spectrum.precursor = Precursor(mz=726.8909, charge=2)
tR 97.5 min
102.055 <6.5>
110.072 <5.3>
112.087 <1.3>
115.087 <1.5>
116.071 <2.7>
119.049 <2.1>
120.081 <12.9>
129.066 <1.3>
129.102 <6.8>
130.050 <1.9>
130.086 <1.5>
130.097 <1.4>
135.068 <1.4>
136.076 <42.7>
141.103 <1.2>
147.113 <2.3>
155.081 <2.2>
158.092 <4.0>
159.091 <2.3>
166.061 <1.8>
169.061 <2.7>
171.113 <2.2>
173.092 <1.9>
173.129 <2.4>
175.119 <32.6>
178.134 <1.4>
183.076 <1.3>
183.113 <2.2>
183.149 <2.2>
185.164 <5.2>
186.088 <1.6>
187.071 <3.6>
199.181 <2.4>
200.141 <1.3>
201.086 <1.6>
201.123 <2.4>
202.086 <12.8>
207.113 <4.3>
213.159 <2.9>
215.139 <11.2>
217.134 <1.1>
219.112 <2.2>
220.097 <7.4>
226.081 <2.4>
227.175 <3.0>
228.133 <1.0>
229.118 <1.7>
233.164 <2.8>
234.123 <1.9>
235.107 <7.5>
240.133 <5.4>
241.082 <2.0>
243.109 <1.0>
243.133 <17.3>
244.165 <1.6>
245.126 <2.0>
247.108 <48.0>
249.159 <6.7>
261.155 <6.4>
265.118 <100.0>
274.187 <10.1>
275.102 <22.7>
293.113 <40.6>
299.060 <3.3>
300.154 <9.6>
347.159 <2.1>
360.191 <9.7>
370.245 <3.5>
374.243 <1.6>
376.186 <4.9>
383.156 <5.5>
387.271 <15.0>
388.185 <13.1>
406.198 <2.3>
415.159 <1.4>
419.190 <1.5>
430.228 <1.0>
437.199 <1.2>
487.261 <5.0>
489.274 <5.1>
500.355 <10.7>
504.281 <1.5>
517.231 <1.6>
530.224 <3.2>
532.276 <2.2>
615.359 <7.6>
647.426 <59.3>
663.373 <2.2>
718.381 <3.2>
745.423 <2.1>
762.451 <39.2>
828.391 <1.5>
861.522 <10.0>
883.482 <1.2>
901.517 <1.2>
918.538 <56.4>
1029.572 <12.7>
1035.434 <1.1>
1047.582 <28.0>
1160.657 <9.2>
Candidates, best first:
1. EYIEGVDFIIVR (prob. 99%)
Chemical formula: C68H105N15O20
Backbone bonds with an ion: 10 of 11
Organism: Priestia megaterium
Measured neutral mass: 1451.767 Da
Interpreted peaks:
ion	m/z
y1	175.119
y2	274.187
y3	387.271
y4	500.355
y5	647.426
y6	762.451
y7	861.522
y8	918.538
y9	1047.582
y10	1160.657
b2	293.113
b3	406.198
y1-NH3	158.092
y3-NH3	370.245
y6-NH3	745.423
y8-NH3	901.517
y9-H2O	1029.572
b2-H2O	275.102
b3-H2O	388.185
b4-H2O	517.231
a1	102.055
a2	265.118
p-NH3²⁺	718.381
internal EG-H2O	169.061
internal IV-CO	185.164
internal EG	187.071
internal II-CO	199.181
internal IV	213.159
internal IE-CO	215.139
internal II	227.175
internal IE	243.133
internal IEG	300.154
internal FII	374.243
internal DFI	376.186
internal GVDF	419.190
internal DFII	489.274
R-NH3 immonium	112.087
F immonium	120.081
Y immonium	136.076

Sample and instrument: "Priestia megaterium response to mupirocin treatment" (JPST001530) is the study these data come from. The origin of the sample is Priestia megaterium NBRC 15308 = ATCC 14581. Sample conditions: strain: NBRC 15308 (ATCC 14581). The protease used was trypsin. Mass spectrometer used: Q Exactive.